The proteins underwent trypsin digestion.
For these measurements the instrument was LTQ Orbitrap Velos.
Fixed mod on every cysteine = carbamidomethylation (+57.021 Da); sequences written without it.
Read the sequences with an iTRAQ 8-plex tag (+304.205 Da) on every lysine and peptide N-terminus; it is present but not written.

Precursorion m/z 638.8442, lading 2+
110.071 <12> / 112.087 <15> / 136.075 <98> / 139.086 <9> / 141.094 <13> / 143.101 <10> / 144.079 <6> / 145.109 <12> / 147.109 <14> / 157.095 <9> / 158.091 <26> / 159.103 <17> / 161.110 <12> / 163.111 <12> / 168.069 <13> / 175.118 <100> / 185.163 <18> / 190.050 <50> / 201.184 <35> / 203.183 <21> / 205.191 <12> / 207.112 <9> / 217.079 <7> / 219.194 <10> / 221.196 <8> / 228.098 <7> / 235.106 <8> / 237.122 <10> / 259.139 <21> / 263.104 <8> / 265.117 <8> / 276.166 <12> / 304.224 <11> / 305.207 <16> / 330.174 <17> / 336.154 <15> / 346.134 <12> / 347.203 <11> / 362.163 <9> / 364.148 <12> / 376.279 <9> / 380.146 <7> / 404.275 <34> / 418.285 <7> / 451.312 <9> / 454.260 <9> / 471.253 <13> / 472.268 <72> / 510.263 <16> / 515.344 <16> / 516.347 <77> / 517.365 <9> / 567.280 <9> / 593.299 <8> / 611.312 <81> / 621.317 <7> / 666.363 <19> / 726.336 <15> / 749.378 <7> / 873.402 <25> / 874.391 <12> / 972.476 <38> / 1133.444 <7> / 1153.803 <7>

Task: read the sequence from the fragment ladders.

The 2+ precursor at m/z 638.8442 corresponds to a neutral mass of 1275.674 Da.

y ions in order from the C-terminus, measured from water plus a proton (19.018):
y1 175.118: +156.100 = R
y2 276.166: +101.048 = T
y3 347.203: +71.037 = A
y4 510.263: +163.060 = Y
y5 611.312: +101.049 = T
y6 726.336: +115.024 = D
y7 873.402: +147.066 = F
Gap between the last y ion and the whole peptide (MH+): 403.28 = V with the terminal +304.21

In the b series, reading runs from the N-terminus and begins at a proton (1.007):
b1 404.275: +403.268 = V with the terminal +304.21
b3 666.363: +262.088 = maybe D + F, or M + M; order not shown

Peptide match VFDTYATR; calc. mass 1275.677 Da.

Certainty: 99%
Labelled peaks: 175.12 = y1 | 136.08 = Y immonium | 611.31 = y5 | 404.28 = b1 | 158.09 = y1-NH3 | 873.40 = y7 | 259.14 = y2-NH3 | 666.36 = b3 | 330.17 = y3-NH3 | 510.26 = y4 | 726.34 = y6 | 336.15 = int TYA | 112.09 = R-NH3 immonium | 364.15 = int FDT | 276.17 = y2 | 347.20 = y3 | 376.28 = a1 | 593.30 = y5-H2O